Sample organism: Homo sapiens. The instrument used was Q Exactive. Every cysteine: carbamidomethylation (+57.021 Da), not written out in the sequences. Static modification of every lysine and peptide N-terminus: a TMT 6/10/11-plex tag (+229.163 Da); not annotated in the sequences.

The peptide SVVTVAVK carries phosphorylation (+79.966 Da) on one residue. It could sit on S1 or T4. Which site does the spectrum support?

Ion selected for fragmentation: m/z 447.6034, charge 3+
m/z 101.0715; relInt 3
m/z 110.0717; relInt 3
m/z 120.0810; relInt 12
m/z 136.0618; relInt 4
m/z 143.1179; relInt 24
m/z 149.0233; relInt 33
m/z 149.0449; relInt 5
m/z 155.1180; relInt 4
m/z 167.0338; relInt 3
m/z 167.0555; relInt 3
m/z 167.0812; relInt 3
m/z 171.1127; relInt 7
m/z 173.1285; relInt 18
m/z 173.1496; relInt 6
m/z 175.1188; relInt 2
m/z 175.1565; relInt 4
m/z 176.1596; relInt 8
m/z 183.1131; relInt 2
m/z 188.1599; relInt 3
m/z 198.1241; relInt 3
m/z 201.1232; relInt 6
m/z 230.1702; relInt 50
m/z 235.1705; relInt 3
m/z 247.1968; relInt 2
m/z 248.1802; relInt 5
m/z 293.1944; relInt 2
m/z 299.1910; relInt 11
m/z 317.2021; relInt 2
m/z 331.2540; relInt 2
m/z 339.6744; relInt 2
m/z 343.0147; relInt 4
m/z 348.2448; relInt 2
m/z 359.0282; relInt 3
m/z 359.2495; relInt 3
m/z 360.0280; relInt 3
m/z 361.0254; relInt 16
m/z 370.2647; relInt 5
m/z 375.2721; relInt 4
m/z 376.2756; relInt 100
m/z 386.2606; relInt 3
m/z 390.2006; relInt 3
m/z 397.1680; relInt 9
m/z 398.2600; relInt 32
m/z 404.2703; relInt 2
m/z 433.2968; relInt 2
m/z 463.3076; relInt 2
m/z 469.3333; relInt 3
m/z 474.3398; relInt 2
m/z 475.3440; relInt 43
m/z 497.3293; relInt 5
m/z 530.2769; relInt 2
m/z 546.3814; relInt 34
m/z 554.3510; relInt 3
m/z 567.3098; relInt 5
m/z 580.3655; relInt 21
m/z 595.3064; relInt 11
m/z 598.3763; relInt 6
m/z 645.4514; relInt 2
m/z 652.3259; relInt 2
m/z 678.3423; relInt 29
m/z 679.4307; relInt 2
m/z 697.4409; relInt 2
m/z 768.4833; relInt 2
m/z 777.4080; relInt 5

It sits on S1: S[Phospho]VVTVAVK. Looking at b1 at 397.1680 and b3 at 595.3064, the match is with S1, not with T4.

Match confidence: high, 99%
Explained peaks: {"y1": 376.2756, "cleaved tag": 230.1702, "y2": 475.3440, "y3": 546.3814, "b2-H3PO4": 398.2600, "b4-H2O": 678.3423, "internal VA-CO": 143.1179, "internal VT-CO": 173.1285, "b3": 595.3064, "b1": 397.1680, "internal VA": 171.1127, "b4-H3PO4": 598.3763, "internal VT": 201.1232, "a3": 567.3098, "b3-H3PO4": 497.3293, "b5-H2O": 777.4080, "y1-NH3": 359.2495, "y4": 645.4514, "internal VT-H2O": 183.1131, "b6-H3PO4": 768.4833, "b5-H3PO4": 697.4409}